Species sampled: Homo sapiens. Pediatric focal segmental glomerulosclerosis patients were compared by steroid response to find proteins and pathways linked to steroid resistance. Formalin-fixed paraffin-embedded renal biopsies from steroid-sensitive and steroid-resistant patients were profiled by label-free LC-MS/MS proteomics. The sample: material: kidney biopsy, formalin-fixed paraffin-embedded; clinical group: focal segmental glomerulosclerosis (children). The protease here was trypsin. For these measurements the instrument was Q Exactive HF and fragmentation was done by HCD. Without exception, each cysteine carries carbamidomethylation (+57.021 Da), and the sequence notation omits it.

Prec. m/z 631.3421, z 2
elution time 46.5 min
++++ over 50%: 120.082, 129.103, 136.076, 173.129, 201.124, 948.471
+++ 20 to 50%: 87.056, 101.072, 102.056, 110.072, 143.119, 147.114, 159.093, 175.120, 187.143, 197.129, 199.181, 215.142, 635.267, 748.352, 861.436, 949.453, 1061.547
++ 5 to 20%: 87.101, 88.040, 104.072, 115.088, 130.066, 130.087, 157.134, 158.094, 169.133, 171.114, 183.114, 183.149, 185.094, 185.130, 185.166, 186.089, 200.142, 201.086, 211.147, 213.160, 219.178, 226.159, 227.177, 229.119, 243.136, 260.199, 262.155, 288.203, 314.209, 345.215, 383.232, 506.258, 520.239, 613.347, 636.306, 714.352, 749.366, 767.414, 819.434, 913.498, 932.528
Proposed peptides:
1) SIISLLDEESR (0.99)
PTMs: none
Formula: C53H92N14O21
Theoretical neutral mass: 1260.6561 Da
Mass error: +10.7 ppm
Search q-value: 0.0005
Species: Homo sapiens
Specificity: one end was not made by the enzyme
Peak assignments: a2 173.129, b2 201.124, y8 948.471, y6 748.352, y1 175.120, y9 1061.547, y7 861.436, y5 635.267, immonium E 102.056, y4 520.239, b4-H2O 383.232, b2-H2O 183.114, y2 262.155, b3 314.209, y1-NH3 158.094, immonium D 88.040